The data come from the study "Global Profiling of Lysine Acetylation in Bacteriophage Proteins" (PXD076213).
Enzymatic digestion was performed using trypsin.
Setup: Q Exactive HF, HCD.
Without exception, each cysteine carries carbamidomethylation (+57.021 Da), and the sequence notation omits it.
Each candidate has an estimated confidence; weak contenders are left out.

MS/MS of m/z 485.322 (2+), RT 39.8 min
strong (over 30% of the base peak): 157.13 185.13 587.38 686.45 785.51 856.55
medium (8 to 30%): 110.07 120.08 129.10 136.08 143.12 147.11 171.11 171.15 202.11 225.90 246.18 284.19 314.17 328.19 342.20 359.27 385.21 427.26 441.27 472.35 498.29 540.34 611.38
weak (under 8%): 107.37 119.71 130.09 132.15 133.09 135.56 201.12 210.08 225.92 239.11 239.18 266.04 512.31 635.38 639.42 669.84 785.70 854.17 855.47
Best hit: IAVVDILVK
P(correct): 0.99
PTMs: none; Molecular formula: C46H84N10O12; Calculated monoisotopic mass: 968.6270 Da; Share of listed intensity explained: 78%; Measured neutral mass: 968.629 Da; Residues whose order the peaks leave open: none
Peak labels: y1-H2O (129.10), y1-NH3 (130.09), internal-AV-CO (143.12), y1 (147.11), a2 (157.13), internal-AV (171.11), b2 (185.13), y2 (246.18), b3 (284.19), internal-VVD (314.17), internal-VDI (328.19), internal-DIL (342.20), y3 (359.27), internal-AVVD (385.21), internal-VVDI (427.26), internal-VDIL (441.27), y4 (472.35), b5 (498.29), y5 (587.38), b6 (611.38), y6 (686.45), y7 (785.51), y8 (856.55)